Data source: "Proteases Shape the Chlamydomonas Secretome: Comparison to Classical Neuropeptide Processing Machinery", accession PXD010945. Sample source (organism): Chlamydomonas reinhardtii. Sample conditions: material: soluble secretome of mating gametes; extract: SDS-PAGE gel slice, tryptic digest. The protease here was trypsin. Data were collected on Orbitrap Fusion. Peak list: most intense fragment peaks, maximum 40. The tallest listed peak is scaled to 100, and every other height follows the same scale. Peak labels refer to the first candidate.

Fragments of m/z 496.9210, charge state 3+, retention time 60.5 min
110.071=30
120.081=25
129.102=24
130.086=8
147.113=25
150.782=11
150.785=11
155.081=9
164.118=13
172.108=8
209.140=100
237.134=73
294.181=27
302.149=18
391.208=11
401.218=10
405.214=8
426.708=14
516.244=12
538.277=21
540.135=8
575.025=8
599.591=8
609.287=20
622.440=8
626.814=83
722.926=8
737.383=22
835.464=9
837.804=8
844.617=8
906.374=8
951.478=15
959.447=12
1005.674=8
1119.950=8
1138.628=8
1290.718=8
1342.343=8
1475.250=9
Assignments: y1 147.113 | y2 294.181 | y5 609.287 | y6 737.383 | y7++ 426.708 | y8 951.478 | y11++ 626.814 | b2 237.134 | b4 391.208 | b5 538.277 | y1-H2O 129.102 | y1-NH3 130.086 | y3-H2O 405.214 | a2 209.140 | int. PG 155.081 | int. PGF 302.149 | int. VPGF 401.218 | int. PGFVD 516.244 | immonium H 110.071 | immonium F 120.081
Potential peptides:
#1 HVPGFVDKADEFK (0.99)
Formula: C69H101N17O20 | Mass error: +0.2 ppm | Intensity explained: 76% | Bonds covered: 8 of 12 | Protein match: Glutaredoxin-dependent peroxiredoxin (CHLRE_01g014350v5, A8HPG8) | Precursor neutral mass: 1487.741 Da | Order not fixed by the main ion series: H1-V2, P3-G4, A9-E11